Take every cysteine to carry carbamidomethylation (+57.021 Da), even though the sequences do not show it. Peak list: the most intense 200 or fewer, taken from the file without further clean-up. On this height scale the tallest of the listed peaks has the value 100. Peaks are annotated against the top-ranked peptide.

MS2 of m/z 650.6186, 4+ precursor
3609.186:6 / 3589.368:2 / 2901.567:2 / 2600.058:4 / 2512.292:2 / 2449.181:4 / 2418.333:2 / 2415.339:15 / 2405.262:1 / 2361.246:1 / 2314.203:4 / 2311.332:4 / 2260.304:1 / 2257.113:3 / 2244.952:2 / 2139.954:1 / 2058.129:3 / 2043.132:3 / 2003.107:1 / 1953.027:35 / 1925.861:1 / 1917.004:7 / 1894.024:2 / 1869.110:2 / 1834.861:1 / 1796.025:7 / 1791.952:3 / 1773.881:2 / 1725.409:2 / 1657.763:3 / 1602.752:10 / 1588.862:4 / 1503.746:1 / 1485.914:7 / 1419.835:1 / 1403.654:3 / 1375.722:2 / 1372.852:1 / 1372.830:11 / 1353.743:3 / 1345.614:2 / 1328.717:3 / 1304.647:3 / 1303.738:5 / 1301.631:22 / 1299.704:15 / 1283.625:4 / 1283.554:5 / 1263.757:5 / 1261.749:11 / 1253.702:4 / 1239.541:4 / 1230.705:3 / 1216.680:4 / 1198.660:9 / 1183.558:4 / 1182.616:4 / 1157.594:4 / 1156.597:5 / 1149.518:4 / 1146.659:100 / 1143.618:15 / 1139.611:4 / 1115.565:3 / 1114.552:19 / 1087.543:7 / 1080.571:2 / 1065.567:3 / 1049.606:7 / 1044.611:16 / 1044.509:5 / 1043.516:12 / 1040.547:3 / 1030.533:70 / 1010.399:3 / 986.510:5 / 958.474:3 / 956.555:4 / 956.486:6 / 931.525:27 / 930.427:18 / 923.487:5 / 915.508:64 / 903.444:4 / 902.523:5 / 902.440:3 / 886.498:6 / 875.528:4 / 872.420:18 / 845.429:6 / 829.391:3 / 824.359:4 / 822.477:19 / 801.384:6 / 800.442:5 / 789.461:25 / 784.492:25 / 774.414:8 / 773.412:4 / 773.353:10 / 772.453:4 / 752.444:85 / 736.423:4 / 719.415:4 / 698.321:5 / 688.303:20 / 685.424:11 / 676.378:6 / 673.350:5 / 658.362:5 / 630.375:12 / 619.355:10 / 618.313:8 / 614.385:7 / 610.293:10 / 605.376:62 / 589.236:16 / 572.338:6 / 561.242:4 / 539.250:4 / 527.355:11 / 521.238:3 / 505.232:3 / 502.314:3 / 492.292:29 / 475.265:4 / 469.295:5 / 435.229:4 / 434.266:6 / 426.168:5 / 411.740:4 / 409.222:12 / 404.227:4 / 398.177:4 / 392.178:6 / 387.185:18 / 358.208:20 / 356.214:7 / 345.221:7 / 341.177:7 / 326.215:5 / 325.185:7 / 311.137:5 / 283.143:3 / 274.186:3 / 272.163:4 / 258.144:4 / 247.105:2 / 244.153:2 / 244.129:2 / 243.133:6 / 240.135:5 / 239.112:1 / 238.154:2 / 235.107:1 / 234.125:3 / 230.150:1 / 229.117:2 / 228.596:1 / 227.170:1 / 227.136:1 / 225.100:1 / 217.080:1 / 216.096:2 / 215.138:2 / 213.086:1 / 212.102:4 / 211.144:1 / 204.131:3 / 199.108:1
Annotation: 1146.66 (y10), 358.21 (y3), 822.48 (y7), 1114.55 (b10), 872.42 (b8), 387.19 (b7(2+)), 2415.34 (y21), 630.38 (y11(2+)), 1372.83 (y12), 685.42 (y6), 610.29 (b6), 773.35 (b7), 1485.91 (y13), 356.21 (internal-LEL), 341.18 (y3-17), 325.19 (internal-LPN), 1049.61 (y9), 676.38 (internal-PNIHLT), 572.34 (y5), 411.74 (y7(2+)), 272.16 (b3), 1115.57 (b10 M+1), 244.13 (y2-17)
Candidate sequences:
* AISNSHYVLELLLPNIHLTLPNK, probability 99%
Modifications: none
Molecular formula: C120H195N31O33
Calculated mass: 2598.4534 Da
Precursor error: -3.1 ppm
Share of listed intensity explained: 24%
Cleavages seen: 14 of 22
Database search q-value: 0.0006
Neutral mass: 2598.445 Da

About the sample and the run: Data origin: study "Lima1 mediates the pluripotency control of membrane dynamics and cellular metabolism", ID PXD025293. The specimen is from Mus musculus. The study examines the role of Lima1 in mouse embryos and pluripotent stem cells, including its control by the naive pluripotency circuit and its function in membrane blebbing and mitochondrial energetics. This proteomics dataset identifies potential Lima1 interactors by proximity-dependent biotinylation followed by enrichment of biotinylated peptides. Sample details: treatment: proximity-dependent biotinylation of Lima1 interactors; extract: anti-biotin antibody enrichment of biotinylated peptides. Enzyme used for proteolysis: trypsin. Mass spectrometer used: timsTOF Pro. Peaks come from MaxQuant's processed lists, in which most multiply charged fragments are given as 1+.